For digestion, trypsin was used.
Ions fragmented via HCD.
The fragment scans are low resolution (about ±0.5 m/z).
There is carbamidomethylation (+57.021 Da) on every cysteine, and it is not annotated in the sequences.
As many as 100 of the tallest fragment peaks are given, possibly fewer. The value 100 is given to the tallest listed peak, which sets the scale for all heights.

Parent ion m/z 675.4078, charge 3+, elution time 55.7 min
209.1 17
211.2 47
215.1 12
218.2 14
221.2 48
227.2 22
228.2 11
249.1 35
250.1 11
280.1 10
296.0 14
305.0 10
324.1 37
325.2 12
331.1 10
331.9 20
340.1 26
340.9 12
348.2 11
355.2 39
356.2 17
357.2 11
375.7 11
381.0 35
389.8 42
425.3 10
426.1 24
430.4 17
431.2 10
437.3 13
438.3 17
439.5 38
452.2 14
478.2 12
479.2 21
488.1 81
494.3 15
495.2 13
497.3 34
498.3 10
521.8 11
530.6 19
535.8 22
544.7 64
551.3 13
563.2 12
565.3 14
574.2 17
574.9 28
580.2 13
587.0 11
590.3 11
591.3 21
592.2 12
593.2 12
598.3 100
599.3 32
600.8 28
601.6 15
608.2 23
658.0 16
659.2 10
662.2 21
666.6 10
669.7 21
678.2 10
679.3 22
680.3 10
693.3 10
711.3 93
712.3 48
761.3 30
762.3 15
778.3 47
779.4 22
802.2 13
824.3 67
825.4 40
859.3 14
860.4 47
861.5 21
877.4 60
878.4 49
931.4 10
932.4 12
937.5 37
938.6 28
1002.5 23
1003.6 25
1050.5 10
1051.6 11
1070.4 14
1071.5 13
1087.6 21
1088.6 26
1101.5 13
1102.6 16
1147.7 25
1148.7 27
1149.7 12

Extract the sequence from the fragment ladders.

Precursor m/z 675.4078 at 3+ works out to 2023.202 Da neutral mass.

y ladder, starting at 19.018 for water plus a proton, read from the C-terminus:
y2 218.2: +199.2 = a gap that could be A + K/Q
y3 355.2: +137.0 = H
y4 426.1: +70.9 = A
y5 497.3: +71.2 = A
y6 598.3: +101.0 = T
y7 711.3: +113.0 = L/I
y8 824.3: +113.0 = L/I
y9 937.5: +113.2 = L/I
y10 1050.5: +113.0 = L/I
y11 1147.7: +97.2 = P
Subtract the last y ion from the whole peptide (MH+): 876.5 = a gap of unknown composition

Starting from a proton (1.007), the b series reads from the N-terminus:
b? 608.2: +607.2 = a gap of unknown composition
b? 679.3: +71.1 = A
b? 778.3: +99.0 = V
b? 877.4: +99.1 = V
b? 1087.6: +210.2 = a gap that could be L/I + P

Sequence with mass gaps: [607.2]AVVPLLLLTAAH[199.2]. L = Leu or Ile.

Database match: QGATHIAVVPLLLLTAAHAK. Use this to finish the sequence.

QGATHI accounts for the 607.2 gap (calc. 607.308).
AK accounts for the 199.2 gap (calc. 199.132).
Whole peptide: calculated 2023.194 Da, measured 2023.202.

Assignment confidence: 0.99
Annotation: 218.2 = y2; 249.1 = y5 2+; 340.1 = b4-H2O or b7 2+; 355.2 = y3; 389.8 = b8 2+; 426.1 = y4; 439.5 = b9 2+; 478.2 = b5-NH3; 488.1 = b10 2+; 497.3 = y5; 498.3 = y5 iso1; 544.7 = b11 2+; 580.2 = y6-H2O or a6; 598.3 = y6; 599.3 = y6 iso1; 600.8 = b12 2+; 608.2 = b6; 679.3 = b7; 680.3 = b7 iso1; 711.3 = y7; 712.3 = y7 iso1; 761.3 = b8-NH3; 762.3 = b8-NH3 iso1; 778.3 = b8; 779.4 = b8 iso1; 824.3 = y8; 825.4 = y8 iso1; 860.4 = b9-NH3; 861.5 = b9-NH3 iso1; 877.4 = b9; 937.5 = y9; 938.6 = y9 iso1; 1050.5 = y10; 1087.6 = b11; 1147.7 = y11